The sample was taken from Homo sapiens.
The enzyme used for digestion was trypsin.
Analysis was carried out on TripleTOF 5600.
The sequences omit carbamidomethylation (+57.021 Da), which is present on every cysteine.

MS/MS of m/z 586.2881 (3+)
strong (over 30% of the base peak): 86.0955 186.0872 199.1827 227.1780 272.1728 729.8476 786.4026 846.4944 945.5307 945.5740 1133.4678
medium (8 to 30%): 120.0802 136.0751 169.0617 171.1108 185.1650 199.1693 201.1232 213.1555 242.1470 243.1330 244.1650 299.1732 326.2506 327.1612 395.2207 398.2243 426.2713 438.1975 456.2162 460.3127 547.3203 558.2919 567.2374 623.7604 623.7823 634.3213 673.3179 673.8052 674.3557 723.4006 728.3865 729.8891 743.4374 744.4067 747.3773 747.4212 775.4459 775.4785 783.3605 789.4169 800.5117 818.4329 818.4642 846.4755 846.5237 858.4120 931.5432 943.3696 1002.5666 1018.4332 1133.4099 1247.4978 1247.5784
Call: GQLLVLDCWDHCIK [high]
Formula: C77H121N21O22S2; Monoisotopic mass: 1755.8436 Da; Mass error: -0.7 ppm; Cleavages seen: 7 of 13; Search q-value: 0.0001; Protein's organism: Homo sapiens; Observed mass: 1755.842 Da; Order not fixed by the main ion series: G1-Q2, W9-K14
Fragment annotation: 86.0955 is L/I immonium; 186.0872 is b2; 786.4026 is y12^2; 1133.4678 is y8; 729.8476 is y11^2; 299.1732 is b3; 623.7604 is y9^2; 1018.4332 is y7; 567.2374 is y8^2; 673.3179 is y10^2; 169.0617 is b2-NH3; 858.4120 is y6